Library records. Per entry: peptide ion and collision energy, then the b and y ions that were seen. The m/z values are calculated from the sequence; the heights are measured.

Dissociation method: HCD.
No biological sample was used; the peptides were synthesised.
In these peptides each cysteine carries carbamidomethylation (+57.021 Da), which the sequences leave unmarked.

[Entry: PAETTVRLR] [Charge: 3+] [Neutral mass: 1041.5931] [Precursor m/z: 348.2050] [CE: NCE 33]
m/z        INTENSITY  annotation
================================
169.097    60         b2
175.119    360        y1
288.203    90         y2
298.140    20         b3
322.714    50         y5(2+)
373.238    320        y6(2+)
437.759    290        y7(2+)
444.304    20         y3
473.277    999        y8(2+)
543.373    30         y4
644.420    40         y5
745.468    80         y6

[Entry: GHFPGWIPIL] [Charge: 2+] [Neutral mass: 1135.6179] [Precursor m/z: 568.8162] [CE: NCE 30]
m/z        INTENSITY  annotation
================================
132.102    70         y1
195.088    100        b2
245.186    110        y2
341.658    40         b6(2+)
342.156    310        b3
342.239    959        y3
398.200    60         b7(2+)
446.727    260        b8(2+)
455.323    40         y4
496.230    30         b5
503.269    20         b9(2+)
682.310    370        b6
795.394    999        b7
1005.531   70         b9

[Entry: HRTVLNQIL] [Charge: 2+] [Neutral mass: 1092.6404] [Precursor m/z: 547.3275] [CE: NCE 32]
m/z        INTENSITY  annotation
================================
132.102    50         y1
245.186    70         y2
247.645    20         b4(2+)
294.167    40         b2
304.187    80         b5(2+)
361.209    390        b6(2+)
395.215    20         b3
425.238    999        b7(2+)
481.780    60         b8(2+)
494.283    100        b4
607.367    200        b5
721.410    509        b6
849.469    619        b7
956.589    10         y8
962.553    30         b8

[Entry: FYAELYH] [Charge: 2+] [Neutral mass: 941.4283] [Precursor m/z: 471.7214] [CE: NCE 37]
m/z        INTENSITY  annotation
================================
156.077    999        y1
311.139    50         b2
319.140    350        y2
432.224    80         y3
561.267    30         y4
632.304    90         y5

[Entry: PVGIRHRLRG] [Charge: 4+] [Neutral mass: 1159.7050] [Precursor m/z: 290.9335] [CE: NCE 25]
m/z        INTENSITY  annotation
================================
303.195    20         y7(3+)
319.696    30         y5(2+)
322.202    230        y8(3+)
355.225    999        y9(3+)
482.799    30         y8(2+)

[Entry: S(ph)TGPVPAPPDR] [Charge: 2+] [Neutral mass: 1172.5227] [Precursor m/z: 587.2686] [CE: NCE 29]
m/z        INTENSITY  annotation
================================
175.119    40         y1
269.053    30         b2
326.674    320        y6(2+)
387.199    10         y3
424.735    120        y8(2+)
453.246    10         y9(2+)
484.251    200        y4
522.196    10         b5
555.289    30         y5
652.341    999        y6
751.410    20         y7
848.462    190        y8
905.484    20         y9

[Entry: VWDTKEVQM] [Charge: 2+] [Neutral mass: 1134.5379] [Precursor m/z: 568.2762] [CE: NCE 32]
m/z        INTENSITY  annotation
================================
150.058    460        y1
278.117    180        y2
286.155    679        b2
377.185    40         y3
380.187    50         b6(2+)
401.182    130        b3
429.721    20         b7(2+)
493.751    10         b8(2+)
502.230    120        b4
506.228    30         y4
518.742    30         y8(2+)
630.325    50         b5
634.323    170        y5
735.371    340        y6
759.367    460        b6
850.398    999        y7
858.436    210        b7
986.494    50         b8
1036.477   260        y8

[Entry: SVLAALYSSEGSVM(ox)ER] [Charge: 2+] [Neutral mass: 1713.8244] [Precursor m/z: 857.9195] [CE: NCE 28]
m/z        INTENSITY  annotation
================================
175.119    60         y1
187.108    190        b2
300.192    310        b3
304.162    50         y2
371.229    270        b4
442.266    380        b5
451.197    140        y3
550.265    80         y4
555.350    200        b6
580.748    20         y10(2+)
637.297    140        y5
694.319    380        y6
718.413    80         b7
764.869    20         y14(2+)
805.445    30         b8
823.361    180        y7
910.393    400        y8
997.425    849        y9
1160.489   999        y10
1273.573   470        y11
1344.610   280        y12
1415.647   130        y13
1528.731   20         y14

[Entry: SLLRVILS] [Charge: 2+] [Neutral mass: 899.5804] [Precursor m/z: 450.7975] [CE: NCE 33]
m/z        INTENSITY  annotation
================================
106.050    220        y1
201.123    190        b2
219.134    150        y2
235.658    40         b4(2+)
285.192    60         b5(2+)
314.207    20         b3
341.734    20         b6(2+)
470.309    250        b4
569.377    549        b5
587.388    70         y5
682.461    999        b6
700.472    450        y6
795.545    220        b7
813.556    20         y7

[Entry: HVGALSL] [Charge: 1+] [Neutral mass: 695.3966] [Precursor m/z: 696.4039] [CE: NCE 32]
m/z        INTENSITY  annotation
================================
132.102    30         y1
219.134    60         y2
237.135    999        b2
294.156    160        b3
332.218    50         y3
365.193    450        b4
460.277    50         y5
478.277    420        b5
559.345    40         y6
565.309    260        b6